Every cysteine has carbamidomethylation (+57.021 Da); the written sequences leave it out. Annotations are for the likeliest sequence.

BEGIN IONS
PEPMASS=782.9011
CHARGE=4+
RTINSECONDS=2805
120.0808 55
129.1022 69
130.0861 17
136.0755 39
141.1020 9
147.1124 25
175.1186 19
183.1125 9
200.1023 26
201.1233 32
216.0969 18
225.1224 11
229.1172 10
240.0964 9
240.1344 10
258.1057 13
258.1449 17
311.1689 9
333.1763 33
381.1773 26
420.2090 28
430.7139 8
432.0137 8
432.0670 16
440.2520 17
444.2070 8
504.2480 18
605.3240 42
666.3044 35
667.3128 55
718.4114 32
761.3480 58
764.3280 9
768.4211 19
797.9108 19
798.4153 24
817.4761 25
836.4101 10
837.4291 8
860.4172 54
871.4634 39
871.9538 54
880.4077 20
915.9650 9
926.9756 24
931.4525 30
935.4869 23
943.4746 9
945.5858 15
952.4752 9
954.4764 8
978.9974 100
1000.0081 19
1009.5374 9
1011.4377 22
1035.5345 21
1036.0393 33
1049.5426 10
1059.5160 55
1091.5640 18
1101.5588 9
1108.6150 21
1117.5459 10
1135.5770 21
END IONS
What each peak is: y(1) +K 147.1124 | y(4) +GSE 420.2090 | y(6) +GK 605.3240 | y(7) +I 718.4114 | y(8) +V 817.4761 | y(14)++ 797.9108 | y(16)++ +QF 935.4869 | y(17)++ +S 978.9974 | y(18)++ +L 1035.5345 | b(2) +KE 258.1449 | b(4) +VM[+15.9949] 504.2480 | b(6) +QE 761.3480 | b(6)++ 381.1773 | b(7) +V 860.4172 | b(7)++ 430.7139 | b(8) +A 931.4525 | b(9) +Q 1059.5160 | y(1)-H2O 129.1022 | y(1)-NH3 130.0861 | y(16)-NH3++ 926.9756 | b(2)-H2O 240.1344 | b(4)-CH4SO 440.2520 | internal LS-H2O 183.1125 | internal AQ 200.1023 | internal LS 201.1233 | internal SQ 216.0969 | internal EV 229.1172 | internal QE-H2O 240.0964 | internal QE 258.1057 | F immonium 120.0808 | Y immonium 136.0755 | y(14)++ isotope 798.4153 | y(18)++ isotope 1036.0393
Possible identities:
#1 KEVM[+15.9949]QEVAQLSQFDEELYKVIGKGSEK | high
Modified residues: oxidation on M4
Formula: C137H222N34O47S
Theoretical neutral mass: 3127.5747 Da
Precursor mass error: +0.2 ppm
Intensity explained: 64%
Bonds covered: 14 of 26
Source protein: Serine--tRNA ligase, cytoplasmic (SARS1, P49591)
Taxon: Homo sapiens
Precursor neutral mass: 3127.575 Da

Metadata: The sample was sourced from Homo sapiens. Protease used: trypsin. The fragmentation method was HCD.